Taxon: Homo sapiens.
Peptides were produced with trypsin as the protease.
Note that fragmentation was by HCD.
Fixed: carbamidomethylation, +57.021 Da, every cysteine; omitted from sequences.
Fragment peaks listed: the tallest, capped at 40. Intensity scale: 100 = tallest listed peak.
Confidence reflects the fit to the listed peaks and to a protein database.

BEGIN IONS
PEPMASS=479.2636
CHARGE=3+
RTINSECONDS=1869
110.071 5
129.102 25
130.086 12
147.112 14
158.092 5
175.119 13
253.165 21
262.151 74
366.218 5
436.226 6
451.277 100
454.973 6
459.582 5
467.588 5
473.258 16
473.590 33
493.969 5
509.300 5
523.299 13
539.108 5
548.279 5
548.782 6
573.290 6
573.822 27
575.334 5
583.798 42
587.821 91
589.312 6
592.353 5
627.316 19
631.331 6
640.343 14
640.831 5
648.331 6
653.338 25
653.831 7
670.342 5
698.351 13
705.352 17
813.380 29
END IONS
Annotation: 587.821 = b11 2+; 262.151 = y2; 583.798 = y11 2+; 473.590 = precursor-NH3 3+; 653.338 = y12-NH3 2+; 253.165 = b2-NH3; 705.352 = y7; 473.258 = precursor-H2O 3+; 175.119 = y1; 523.299 = b10 2+; 548.782 = y10 2+ 13C; 648.331 = y6; 631.331 = b12 2+; 548.279 = y10 2+; 575.334 = b5; 158.092 = y1-NH3; 366.218 = b6 2+
Leading candidate: LRAFSRGGSLESR
Match confidence: firm, 99%
PTMs: none
Molecular formula: C60H102N22O19
Calculated monoisotopic mass: 1434.7692 Da
Explained intensity: 54%
Bonds covered: 8 of 12
Source protein: Proline and serine-rich protein 2 (PROSER2, Q86WR7)
Organism: Homo sapiens
Neutral mass: 1434.769 Da
Stretches of unproven order: L1-R2, F4-S5, G8-L10